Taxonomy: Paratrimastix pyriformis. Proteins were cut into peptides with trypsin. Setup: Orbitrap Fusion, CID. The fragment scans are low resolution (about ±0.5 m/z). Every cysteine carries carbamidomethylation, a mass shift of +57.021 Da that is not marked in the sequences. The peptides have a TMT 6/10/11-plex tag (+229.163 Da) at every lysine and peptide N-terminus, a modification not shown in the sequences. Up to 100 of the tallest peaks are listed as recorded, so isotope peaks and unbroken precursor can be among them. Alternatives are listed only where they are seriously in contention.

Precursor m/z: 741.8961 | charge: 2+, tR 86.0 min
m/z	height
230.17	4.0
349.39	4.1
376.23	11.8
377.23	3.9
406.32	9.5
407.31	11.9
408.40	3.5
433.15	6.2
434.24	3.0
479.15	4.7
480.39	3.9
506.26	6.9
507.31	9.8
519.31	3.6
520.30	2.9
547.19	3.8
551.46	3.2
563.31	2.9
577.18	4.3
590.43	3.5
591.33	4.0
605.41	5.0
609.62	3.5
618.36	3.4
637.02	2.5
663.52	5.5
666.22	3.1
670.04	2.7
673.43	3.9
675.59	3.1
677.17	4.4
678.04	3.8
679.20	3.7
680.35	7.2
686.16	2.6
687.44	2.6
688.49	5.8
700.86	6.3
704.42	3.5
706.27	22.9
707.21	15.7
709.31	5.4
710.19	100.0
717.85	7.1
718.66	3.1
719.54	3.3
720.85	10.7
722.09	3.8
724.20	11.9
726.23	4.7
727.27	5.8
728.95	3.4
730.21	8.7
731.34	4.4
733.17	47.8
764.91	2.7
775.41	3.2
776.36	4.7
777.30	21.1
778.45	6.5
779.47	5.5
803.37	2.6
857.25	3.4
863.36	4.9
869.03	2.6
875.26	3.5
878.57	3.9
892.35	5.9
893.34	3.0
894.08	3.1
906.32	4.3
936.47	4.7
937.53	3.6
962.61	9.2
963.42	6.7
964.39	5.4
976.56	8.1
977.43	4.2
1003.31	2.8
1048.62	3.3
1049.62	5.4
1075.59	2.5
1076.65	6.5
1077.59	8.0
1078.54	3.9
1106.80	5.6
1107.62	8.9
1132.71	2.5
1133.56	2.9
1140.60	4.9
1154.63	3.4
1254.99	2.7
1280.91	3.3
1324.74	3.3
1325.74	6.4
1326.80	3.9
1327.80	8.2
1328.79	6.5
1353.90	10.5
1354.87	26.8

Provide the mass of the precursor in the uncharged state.
It comes to 1481.778 Da, via (m/z − 1.00728) × 2.

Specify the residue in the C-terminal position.
Lysine (K).

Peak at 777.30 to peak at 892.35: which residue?
Subtraction gives 115.05, which matches the residue mass of aspartate (D) (115.03).

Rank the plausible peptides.
ITFDGDNDK
Match probability: 0.99
Could also be: none close

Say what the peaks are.
precursor-H2O²⁺ = 733.17; b4 = 706.27; y5 = 777.30; y1 = 376.23; b8 = 1107.62; y5 13C = 778.45; y6 = 892.35; y3 = 605.41; y8 = 1140.60; b3 = 591.33; y1 13C = 377.23; y6 13C = 893.34; a3 = 563.31

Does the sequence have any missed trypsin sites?
None were missed.

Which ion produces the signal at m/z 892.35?
That peak, m/z 892.35, is y6: the last 6 residues (DGDNDK), charge 1+.

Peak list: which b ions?
b3, b4 and b8.